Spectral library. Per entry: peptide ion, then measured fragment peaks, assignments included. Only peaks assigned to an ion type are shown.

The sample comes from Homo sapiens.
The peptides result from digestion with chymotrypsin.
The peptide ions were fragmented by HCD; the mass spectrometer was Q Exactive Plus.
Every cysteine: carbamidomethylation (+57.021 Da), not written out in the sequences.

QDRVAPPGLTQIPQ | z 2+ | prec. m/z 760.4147
Peak: 101.071 / 3 a(1)
Peak: 130.050 / 2 y(1)-NH3
Peak: 147.076 / 14 y(1)
Peak: 227.102 / 5 y(2)-NH3
Peak: 230.113 / 5 internal TQ
Peak: 244.129 / 100 y(2)
Peak: 357.214 / 4 y(3)
Peak: 411.217 / 3 b(8)^2+
Peak: 467.759 / 9 b(9)^2+
Peak: 509.277 / 11 b(10)-H2O^2+
Peak: 518.283 / 6 b(10)^2+
Peak: 542.304 / 3 a(5)
Peak: 570.299 / 18 b(5)
Peak: 573.307 / 7 b(11)-H2O^2+
Peak: 582.311 / 5 b(11)^2+
Peak: 594.326 / 4 internal PPGLTQ
Peak: 638.855 / 6 b(12)^2+
Peak: 667.351 / 2 b(6)
Peak: 821.426 / 6 b(8)
Peak: 906.513 / 2 a(9)
Peak: 934.509 / 9 b(9)
Peak: 950.531 / 5 y(9)
Peak: 1017.546 / 3 b(10)-H2O
Peak: 1035.556 / 3 b(10)
Peak: 1135.623 / 2 a(11)
Peak: 1163.616 / 11 b(11)
Peak: 1248.707 / 34 a(12)
Peak: 1276.701 / 32 b(12)
ID confidence: 98%

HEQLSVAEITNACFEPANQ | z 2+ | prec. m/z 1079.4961
Peak: 110.072 / 4 H immonium
Peak: 120.081 / 3 F immonium
Peak: 141.102 / 4 internal PA-CO
Peak: 147.076 / 6 y(1)
Peak: 169.097 / 8 internal PA
Peak: 244.093 / 10 y(2)-NH3
Peak: 261.119 / 27 y(2)
Peak: 283.140 / 22 internal PAN
Peak: 332.156 / 4 y(3)
Peak: 411.198 / 4 y(4)-H2O
Peak: 412.182 / 20 y(4)-NH3
Peak: 429.209 / 100 y(4)
Peak: 437.150 / 4 internal CFE
Peak: 508.251 / 8 b(4)
Peak: 558.252 / 6 y(5)
Peak: 577.274 / 3 b(5)-H2O
Peak: 595.286 / 4 b(5)
Peak: 647.325 / 5 b(12)^2+
Peak: 676.345 / 8 b(6)-H2O
Peak: 694.351 / 8 b(6)
Peak: 765.389 / 9 b(7)
Peak: 894.430 / 16 b(8)
Peak: 1007.515 / 16 b(9)
Peak: 1090.548 / 3 b(10)-H2O
Peak: 1108.562 / 6 b(10)
Peak: 1222.608 / 5 b(11)
Peak: 1293.644 / 11 b(12)
Peak: 1453.673 / 4 b(13)
Peak: 1600.749 / 6 b(14)
Peak: 1712.763 / 4 b(15)-NH3
Peak: 1729.784 / 22 b(15)
ID confidence: 99%

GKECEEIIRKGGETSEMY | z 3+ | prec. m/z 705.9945
Peak: 102.055 / 11 E immonium
Peak: 104.053 / 61 M immonium
Peak: 136.076 / 45 Y immonium
Peak: 169.097 / 6 b(2)-NH3
Peak: 182.081 / 90 y(1)
Peak: 186.123 / 29 b(2)
Peak: 217.081 / 8 internal SE
Peak: 297.156 / 6 b(3)-H2O
Peak: 313.121 / 40 y(2)
Peak: 315.165 / 11 b(3)
Peak: 733.279 / 7 b(6)
Peak: 743.872 / 10 b(13)^2+
Peak: 794.392 / 11 b(14)^2+
Peak: 828.901 / 8 b(15)-H2O^2+
Peak: 837.905 / 15 b(15)^2+
Peak: 846.370 / 11 b(7)
Peak: 893.423 / 20 b(16)-H2O^2+
Peak: 902.430 / 100 b(16)^2+
Peak: 959.447 / 13 b(8)
Peak: 965.930 / 14 y(16)^2+
Peak: 967.950 / 35 b(17)^2+
ID confidence: 99%

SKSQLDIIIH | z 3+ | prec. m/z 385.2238
Peak: 110.071 / 26 H immonium
Peak: 156.076 / 100 y(1)
Peak: 198.123 / 4 b(2)-H2O
Peak: 199.180 / 9 internal II-CO
Peak: 201.123 / 14 internal LD-CO
Peak: 216.098 / 14 internal SQ
Peak: 216.133 / 13 b(2)
Peak: 227.175 / 7 internal II
Peak: 229.118 / 13 internal LD
Peak: 269.160 / 36 y(2)
Peak: 285.155 / 4 b(3)-H2O
Peak: 342.202 / 12 internal LDI
Peak: 382.244 / 23 y(3)
Peak: 413.213 / 3 b(4)-H2O
Peak: 414.194 / 8 b(4)-NH3
Peak: 431.224 / 14 b(4)
Peak: 444.207 / 3 internal SQLD
Peak: 495.327 / 11 y(4)
Peak: 610.355 / 11 y(5)
Peak: 659.335 / 10 b(6)
ID confidence: 99%